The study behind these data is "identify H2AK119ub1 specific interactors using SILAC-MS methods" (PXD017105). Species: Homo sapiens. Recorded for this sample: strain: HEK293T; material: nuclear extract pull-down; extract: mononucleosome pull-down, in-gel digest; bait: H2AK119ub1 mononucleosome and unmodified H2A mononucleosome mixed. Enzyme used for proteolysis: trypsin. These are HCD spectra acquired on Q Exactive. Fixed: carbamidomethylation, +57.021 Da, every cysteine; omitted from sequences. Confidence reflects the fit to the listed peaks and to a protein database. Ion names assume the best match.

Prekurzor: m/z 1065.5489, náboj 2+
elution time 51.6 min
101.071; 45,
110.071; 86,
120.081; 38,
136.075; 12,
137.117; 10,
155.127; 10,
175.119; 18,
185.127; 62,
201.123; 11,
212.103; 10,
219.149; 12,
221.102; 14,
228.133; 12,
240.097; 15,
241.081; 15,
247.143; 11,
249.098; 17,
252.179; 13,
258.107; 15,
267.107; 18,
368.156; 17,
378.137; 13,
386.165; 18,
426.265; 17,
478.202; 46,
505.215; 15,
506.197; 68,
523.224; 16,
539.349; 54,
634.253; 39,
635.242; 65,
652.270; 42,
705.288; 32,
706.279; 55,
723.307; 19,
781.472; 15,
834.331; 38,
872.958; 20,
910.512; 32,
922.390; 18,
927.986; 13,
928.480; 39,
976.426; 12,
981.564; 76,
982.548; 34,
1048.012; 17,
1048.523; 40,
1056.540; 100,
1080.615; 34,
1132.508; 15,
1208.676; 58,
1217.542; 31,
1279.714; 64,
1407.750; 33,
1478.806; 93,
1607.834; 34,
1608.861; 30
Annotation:
a1 101.071
Imm-H 110.071
y1 185.127
QV internal 228.133
b2-H2O 240.097
b2-NH3 241.081
HE-H2O internal 249.098
b2 258.107
HE internal 267.107
b3-H2O 368.156
b3 386.165
y3 426.265
b4-H2O 505.215
b4-NH3 506.197
b4 523.224
y4 539.349
b5-H2O 634.253
b5-NH3 635.242
b5 652.270
b6-H2O 705.288
b6-NH3 706.279
b6 723.307
y6 781.472
b7-NH3 834.331
y15++ 872.958
y7 910.512
b8 922.390
y16-H2O++ 927.986
y16-NH3++ 928.480
y8 981.564
p-H2O++ 1056.540
y9 1080.615
b10-NH3 1132.508
y10 1208.676
y11 1279.714
y12 1407.750
y13 1478.806
y14 1607.834
First choice: QEQHEAQAQVAELELQLR[Label:13C(6)15N(4)]
Match probability: 0.99
Could also be: none close
Modified residues: a heavy SILAC label on R18
Elemental formula: C83[13C]6H146N24[15N]4O32
Calculated monoisotopic mass: 2129.0741 Da
Precursor error: +4.3 ppm
Matched intensity: 79%
Backbone bonds with an ion: 14 of 17
Protein match: Nuclear mitotic apparatus protein 1 (NUMA1, Q14980)
Species: Homo sapiens
Neutral mass: 2129.083 Da